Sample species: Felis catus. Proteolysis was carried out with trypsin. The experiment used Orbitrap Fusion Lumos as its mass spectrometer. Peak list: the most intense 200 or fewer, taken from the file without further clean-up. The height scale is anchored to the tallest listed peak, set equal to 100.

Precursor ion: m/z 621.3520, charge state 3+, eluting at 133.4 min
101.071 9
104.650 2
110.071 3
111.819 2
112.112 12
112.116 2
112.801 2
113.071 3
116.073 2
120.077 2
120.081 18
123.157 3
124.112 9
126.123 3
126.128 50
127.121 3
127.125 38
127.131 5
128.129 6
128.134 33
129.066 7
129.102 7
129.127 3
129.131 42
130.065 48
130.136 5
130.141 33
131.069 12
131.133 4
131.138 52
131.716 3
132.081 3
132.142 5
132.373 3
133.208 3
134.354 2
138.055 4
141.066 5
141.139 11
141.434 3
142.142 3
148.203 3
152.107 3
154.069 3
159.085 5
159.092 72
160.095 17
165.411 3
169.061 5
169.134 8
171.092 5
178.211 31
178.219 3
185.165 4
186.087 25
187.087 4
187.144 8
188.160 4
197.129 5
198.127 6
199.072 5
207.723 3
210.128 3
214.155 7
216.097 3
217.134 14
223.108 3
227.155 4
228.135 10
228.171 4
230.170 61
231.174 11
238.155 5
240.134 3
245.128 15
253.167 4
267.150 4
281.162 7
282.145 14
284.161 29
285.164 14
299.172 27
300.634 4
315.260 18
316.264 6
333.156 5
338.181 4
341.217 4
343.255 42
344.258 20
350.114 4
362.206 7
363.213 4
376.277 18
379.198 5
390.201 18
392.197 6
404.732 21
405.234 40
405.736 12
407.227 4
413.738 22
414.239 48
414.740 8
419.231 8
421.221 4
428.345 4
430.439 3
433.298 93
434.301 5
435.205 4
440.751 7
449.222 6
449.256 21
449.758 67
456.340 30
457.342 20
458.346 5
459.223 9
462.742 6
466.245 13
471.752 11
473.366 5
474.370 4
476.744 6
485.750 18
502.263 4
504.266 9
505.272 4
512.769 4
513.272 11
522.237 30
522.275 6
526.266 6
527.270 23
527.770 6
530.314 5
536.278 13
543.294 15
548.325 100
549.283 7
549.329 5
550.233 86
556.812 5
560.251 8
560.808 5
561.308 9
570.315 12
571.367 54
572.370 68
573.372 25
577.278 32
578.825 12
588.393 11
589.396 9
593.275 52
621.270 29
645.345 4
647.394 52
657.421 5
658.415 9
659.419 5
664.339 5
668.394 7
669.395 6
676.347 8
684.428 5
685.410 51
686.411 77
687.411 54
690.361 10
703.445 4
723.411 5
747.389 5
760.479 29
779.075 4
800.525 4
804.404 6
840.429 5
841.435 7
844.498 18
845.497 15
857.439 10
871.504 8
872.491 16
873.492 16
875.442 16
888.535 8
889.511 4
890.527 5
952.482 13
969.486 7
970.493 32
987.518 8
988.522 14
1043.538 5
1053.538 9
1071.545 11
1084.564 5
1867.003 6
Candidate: QGIPFFGQVQLVDGK[TMT6plex]
Confidence: near certain
Calculated monoisotopic mass: 1861.0301 Da
Error: +2.2 ppm
Matched intensity: 32%
Backbone bonds with an ion: 12 of 14
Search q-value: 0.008
Protein match: Alpha-2-macroglobulin (A2M, A0ABI7YCN6)
Position in protein: 350-364
Neutral mass: 1861.034 Da
Fragment matches: a1 (101.071); immonium F (120.081); reporter (126.123); reporter (126.128); reporter (127.121); reporter (127.125); reporter (127.131); reporter (128.129); reporter (128.134); reporter (129.127); reporter (129.131); reporter (130.136); reporter (130.141); reporter (131.133); reporter (131.138); reporter iso1 (132.142); b2-NH3 (169.061); b2 (186.087); intact tag (230.170); intact tag iso1 (231.174); b3-H2O (281.162); b3-NH3 (282.145); b3 (299.172); int. FGQ (333.156); int. VQL (341.217); y1 (376.277); b4-NH3 (379.198); int. PFF (392.197); y2 (433.298); y2 iso1 (434.301); int. PFFG (449.222); b5-NH3 (526.266); y3-H2O (530.314); b5 (543.294); y3 (548.325); y3 iso1 (549.329); int. PFFGQ (577.278); y4 (647.394); int. PFFGQV (676.347); b6 (690.361); b7 (747.389); y5 (760.479); b8-H2O (857.439); y6-NH3 (871.504); b8 (875.442); y6 (888.535); b10-H2O (1084.564)